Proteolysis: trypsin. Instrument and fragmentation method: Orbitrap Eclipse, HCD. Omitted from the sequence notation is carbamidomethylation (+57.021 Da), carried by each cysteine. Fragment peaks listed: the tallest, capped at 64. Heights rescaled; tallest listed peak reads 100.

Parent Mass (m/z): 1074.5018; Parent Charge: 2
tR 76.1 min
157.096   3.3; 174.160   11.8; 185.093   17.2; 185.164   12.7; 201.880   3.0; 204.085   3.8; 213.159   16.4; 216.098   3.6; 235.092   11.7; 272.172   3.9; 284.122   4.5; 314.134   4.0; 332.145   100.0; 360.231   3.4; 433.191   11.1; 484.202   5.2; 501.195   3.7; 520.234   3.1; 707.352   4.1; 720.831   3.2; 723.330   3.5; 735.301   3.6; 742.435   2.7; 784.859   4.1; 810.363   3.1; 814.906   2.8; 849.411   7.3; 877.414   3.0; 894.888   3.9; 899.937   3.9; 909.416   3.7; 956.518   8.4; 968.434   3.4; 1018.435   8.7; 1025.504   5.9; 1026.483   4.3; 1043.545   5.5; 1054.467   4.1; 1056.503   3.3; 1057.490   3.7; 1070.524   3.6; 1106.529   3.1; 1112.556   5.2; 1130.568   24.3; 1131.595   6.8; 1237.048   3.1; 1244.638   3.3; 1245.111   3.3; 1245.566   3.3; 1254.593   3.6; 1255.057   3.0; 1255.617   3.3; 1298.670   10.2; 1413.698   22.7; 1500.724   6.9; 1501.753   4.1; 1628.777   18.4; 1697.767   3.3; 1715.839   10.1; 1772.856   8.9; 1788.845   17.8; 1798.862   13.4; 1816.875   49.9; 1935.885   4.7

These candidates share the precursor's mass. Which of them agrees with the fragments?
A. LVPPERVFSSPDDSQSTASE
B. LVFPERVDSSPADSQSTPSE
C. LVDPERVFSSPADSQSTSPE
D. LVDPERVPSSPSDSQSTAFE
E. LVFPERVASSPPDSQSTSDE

The answer is B, LVFPERVDSSPADSQSTPSE. The number of matched b and y ions is 4 for A, 23 for B, 19 for C, 3 for D and 8 for E.

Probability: 0.99
Labelled peaks: y3 (332.15), b17 (1816.88), b10 (1130.57), b13 (1413.70), b15 (1628.78), int. SP (185.09), b2 (213.16), b17-H2O (1798.86), a2 (185.16), y2 (235.09), y4 (433.19), b12 (1298.67), b16 (1715.84), y10 (1018.44), b8 (956.52), b16-H2O^2+ (849.41), b14 (1500.72), b9 (1043.55), b10-H2O (1112.56), y18 (1935.89), int. PAD (284.12), b13^2+ (707.35), y3-H2O (314.13), b17-H2O^2+ (899.94), y17^2+ (894.89), y7 (735.30), int. SQ (216.10), b3 (360.23), y18^2+ (968.43), int. SP-CO (157.10), y5 (520.23), b15^2+ (814.91), b6 (742.44)